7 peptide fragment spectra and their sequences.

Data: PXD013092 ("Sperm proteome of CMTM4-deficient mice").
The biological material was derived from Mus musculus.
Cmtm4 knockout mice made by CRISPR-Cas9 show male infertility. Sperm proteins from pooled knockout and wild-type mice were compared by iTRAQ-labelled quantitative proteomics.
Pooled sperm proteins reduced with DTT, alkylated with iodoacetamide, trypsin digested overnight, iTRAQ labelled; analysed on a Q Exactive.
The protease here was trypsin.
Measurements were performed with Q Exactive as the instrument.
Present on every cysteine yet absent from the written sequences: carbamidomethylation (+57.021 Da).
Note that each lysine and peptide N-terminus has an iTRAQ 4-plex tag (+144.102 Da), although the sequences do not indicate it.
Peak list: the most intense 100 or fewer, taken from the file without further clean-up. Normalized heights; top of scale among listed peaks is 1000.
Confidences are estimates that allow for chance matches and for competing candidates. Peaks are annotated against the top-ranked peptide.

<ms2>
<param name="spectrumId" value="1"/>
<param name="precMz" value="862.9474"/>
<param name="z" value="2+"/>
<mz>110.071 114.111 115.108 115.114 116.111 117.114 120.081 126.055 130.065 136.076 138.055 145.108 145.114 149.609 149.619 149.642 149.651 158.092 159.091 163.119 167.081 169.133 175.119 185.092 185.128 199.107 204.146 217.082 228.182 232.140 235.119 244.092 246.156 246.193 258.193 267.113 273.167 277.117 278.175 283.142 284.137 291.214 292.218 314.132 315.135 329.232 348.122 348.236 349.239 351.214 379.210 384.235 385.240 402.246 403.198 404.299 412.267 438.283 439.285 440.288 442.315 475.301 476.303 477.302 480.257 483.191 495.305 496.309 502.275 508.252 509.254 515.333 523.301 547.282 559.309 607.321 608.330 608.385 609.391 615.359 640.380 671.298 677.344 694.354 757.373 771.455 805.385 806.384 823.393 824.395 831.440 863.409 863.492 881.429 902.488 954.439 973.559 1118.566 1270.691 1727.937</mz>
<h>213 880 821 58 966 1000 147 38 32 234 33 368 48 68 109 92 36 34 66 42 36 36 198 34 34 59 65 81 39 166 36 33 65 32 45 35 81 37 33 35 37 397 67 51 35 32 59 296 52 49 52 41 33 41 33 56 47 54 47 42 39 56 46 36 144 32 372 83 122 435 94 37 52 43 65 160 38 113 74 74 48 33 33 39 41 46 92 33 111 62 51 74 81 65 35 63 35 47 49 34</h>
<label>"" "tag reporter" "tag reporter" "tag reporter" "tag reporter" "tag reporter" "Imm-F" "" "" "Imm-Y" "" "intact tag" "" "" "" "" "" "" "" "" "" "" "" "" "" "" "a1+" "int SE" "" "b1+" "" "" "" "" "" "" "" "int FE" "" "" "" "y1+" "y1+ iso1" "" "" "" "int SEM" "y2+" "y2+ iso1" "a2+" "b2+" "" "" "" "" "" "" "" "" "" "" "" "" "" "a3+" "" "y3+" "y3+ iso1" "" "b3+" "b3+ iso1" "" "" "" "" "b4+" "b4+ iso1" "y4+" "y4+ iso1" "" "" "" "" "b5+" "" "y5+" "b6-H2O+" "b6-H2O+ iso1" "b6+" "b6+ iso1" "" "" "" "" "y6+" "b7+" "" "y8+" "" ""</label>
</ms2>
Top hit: SFEVSEMYIFGK
Estimated confidence: 0.99

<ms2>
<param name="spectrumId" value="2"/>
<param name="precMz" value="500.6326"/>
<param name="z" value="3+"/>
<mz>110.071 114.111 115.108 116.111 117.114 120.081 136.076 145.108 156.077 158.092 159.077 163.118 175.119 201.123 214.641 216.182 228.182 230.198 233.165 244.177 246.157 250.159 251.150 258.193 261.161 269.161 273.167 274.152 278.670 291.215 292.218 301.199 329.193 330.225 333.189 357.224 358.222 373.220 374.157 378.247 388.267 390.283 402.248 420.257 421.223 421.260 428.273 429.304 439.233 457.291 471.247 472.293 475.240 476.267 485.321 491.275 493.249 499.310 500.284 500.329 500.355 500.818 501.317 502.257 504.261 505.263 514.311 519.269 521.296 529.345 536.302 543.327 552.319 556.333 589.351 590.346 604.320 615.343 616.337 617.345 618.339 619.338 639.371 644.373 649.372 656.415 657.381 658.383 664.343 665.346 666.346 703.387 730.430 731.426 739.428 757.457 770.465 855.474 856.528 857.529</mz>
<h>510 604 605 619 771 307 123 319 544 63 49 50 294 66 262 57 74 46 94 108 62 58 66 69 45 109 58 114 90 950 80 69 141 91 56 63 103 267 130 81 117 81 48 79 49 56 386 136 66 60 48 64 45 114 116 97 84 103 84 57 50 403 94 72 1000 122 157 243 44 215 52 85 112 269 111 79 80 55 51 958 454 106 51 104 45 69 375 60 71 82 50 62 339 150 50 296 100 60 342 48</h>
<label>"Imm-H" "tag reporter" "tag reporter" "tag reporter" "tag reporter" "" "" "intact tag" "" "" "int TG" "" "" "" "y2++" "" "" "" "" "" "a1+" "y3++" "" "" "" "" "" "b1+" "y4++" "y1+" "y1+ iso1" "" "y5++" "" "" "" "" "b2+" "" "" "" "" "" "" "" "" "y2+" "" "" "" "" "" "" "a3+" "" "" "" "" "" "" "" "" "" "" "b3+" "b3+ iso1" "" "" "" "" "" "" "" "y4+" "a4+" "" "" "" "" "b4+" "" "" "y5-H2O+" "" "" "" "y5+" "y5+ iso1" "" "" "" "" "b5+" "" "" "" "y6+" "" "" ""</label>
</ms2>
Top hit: EVMILITGAHK
Estimated confidence: 0.99

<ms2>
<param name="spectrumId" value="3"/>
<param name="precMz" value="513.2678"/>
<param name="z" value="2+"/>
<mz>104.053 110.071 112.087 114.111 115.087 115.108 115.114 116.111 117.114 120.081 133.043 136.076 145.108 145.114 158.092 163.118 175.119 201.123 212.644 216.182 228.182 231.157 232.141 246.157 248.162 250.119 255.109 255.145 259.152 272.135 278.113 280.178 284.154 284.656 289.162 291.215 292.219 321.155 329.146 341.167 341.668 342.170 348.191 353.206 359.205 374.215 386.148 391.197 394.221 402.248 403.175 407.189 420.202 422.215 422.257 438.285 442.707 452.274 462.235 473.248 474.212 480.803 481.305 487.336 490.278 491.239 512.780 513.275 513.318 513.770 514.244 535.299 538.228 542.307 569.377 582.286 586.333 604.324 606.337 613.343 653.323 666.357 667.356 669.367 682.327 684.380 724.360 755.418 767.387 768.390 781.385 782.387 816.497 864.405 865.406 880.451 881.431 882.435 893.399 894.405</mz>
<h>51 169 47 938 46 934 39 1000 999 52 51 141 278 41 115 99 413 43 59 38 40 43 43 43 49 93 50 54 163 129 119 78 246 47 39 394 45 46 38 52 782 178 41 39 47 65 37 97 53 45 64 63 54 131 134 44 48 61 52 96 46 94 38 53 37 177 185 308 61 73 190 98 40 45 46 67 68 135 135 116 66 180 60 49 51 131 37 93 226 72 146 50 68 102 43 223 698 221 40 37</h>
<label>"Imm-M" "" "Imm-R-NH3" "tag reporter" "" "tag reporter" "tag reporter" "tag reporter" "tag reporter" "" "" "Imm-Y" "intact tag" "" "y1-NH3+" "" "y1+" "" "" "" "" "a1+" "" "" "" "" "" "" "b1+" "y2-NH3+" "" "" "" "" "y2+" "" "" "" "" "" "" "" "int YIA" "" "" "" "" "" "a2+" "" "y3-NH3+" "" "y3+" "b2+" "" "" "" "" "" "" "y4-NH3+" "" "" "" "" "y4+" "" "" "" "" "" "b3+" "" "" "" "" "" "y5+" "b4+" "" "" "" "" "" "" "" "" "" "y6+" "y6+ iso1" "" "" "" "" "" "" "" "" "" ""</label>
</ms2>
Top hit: NYIAMNR
Estimated confidence: 0.99

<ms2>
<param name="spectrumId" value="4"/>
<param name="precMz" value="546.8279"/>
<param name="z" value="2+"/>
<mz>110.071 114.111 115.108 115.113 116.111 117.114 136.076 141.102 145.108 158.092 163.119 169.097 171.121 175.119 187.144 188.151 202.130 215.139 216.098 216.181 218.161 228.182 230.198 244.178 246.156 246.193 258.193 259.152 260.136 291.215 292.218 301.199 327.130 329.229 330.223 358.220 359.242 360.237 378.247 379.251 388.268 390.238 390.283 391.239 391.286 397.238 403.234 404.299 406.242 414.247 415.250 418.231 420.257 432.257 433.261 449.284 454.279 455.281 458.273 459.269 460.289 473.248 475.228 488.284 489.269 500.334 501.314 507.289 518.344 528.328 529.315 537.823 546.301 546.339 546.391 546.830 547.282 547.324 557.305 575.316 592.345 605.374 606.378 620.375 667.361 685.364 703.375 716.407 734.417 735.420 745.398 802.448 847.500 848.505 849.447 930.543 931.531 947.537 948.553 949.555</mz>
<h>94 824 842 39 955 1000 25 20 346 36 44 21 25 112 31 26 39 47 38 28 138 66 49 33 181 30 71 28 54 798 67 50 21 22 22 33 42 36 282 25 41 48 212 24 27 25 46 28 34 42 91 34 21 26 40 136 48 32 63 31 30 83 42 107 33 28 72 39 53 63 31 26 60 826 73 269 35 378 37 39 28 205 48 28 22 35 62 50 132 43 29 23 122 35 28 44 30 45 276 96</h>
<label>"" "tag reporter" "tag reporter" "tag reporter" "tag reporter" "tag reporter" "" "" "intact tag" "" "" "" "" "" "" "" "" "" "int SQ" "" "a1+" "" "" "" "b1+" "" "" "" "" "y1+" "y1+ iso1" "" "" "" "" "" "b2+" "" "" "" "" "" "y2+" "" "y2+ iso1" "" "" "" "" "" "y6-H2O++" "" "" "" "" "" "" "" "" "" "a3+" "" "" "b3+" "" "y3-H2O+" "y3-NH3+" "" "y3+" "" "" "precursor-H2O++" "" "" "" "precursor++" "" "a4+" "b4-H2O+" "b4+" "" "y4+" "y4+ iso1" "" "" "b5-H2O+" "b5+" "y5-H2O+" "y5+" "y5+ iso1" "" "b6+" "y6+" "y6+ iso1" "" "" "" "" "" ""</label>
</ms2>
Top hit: TLESQVK
Estimated confidence: 0.99

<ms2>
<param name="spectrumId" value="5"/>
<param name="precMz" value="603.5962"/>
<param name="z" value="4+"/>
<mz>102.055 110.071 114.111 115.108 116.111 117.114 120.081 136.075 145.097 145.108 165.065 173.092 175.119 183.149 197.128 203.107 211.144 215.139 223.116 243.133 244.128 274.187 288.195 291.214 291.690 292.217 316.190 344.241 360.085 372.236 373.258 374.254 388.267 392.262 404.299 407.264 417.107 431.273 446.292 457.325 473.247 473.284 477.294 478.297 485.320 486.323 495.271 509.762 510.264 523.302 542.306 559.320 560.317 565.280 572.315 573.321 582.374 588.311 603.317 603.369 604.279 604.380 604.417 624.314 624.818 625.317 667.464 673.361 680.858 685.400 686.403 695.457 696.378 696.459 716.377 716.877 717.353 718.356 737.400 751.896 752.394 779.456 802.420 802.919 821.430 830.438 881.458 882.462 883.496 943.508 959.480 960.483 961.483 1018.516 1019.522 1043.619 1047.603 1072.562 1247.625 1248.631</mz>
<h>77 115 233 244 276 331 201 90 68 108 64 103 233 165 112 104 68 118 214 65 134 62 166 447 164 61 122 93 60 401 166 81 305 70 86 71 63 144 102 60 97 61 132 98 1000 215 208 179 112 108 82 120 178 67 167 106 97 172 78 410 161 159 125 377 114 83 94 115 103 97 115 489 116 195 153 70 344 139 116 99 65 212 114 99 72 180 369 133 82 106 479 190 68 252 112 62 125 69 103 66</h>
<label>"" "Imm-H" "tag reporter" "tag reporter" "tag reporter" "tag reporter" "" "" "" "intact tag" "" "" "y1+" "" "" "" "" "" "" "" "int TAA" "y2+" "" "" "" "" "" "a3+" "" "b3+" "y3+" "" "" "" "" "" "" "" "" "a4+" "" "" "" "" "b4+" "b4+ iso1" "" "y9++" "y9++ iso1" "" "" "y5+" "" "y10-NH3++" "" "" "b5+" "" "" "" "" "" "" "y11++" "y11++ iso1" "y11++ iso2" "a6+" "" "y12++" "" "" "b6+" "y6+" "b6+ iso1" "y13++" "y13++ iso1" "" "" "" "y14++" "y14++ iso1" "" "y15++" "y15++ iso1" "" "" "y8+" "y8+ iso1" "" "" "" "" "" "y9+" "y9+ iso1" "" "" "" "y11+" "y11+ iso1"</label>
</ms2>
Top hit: AGVLPLLTAAITQHGQHADVVR
Estimated confidence: 0.99

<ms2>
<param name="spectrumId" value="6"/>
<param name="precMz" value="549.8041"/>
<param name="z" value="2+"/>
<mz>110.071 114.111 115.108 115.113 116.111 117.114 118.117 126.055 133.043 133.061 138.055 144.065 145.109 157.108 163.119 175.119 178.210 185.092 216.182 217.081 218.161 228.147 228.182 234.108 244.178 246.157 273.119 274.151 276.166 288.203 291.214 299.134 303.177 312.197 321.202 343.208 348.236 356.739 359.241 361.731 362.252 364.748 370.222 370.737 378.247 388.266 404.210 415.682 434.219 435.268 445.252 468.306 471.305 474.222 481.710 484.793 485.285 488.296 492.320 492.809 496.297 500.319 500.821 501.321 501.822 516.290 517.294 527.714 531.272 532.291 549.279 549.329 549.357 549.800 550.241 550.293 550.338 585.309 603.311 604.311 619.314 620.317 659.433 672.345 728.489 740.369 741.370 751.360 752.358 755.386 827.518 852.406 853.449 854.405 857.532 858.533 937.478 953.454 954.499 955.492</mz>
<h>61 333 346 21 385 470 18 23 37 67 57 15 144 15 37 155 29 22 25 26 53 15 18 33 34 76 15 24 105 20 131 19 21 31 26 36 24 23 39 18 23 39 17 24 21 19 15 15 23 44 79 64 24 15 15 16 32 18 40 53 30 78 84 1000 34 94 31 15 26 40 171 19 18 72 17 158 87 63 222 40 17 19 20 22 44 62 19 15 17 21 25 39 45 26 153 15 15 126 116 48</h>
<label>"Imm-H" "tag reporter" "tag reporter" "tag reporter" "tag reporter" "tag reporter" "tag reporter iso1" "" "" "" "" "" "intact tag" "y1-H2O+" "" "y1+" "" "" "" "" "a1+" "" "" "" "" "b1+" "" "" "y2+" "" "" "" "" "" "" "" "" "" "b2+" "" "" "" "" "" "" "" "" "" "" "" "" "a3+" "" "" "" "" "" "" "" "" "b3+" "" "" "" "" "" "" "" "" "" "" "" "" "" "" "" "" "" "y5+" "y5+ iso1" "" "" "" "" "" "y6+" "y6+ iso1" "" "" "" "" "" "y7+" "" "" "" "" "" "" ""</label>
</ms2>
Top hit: TLHPTETR
Estimated confidence: 0.90

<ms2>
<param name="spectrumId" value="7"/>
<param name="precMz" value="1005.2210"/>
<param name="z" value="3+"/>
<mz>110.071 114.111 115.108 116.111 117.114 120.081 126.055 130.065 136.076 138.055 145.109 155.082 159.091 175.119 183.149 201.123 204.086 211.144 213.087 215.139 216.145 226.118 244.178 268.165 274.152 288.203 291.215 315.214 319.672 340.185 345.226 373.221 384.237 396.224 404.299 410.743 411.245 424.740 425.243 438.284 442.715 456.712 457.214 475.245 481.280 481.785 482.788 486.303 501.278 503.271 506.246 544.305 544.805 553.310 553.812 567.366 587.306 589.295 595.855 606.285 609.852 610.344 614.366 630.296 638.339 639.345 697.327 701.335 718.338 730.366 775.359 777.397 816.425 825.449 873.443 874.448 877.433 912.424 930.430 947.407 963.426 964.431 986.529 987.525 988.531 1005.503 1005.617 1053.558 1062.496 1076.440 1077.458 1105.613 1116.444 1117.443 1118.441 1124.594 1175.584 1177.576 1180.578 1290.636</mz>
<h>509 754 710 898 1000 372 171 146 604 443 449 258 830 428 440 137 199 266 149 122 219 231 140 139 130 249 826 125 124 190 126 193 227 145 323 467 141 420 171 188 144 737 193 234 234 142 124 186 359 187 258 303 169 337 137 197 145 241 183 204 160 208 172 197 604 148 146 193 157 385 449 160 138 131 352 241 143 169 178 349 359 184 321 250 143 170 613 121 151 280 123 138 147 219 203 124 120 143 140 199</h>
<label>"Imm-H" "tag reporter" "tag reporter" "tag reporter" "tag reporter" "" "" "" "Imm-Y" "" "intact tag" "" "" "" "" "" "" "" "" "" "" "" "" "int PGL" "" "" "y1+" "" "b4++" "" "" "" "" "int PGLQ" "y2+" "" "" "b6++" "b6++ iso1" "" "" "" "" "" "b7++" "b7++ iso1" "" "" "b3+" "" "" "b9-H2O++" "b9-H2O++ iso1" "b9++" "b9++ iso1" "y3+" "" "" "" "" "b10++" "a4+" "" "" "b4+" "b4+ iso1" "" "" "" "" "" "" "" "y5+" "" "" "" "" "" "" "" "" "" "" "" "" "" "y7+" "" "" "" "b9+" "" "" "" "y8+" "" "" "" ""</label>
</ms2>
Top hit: QVEHPLLSGLLYPGLQALDEEYLK
Estimated confidence: 0.99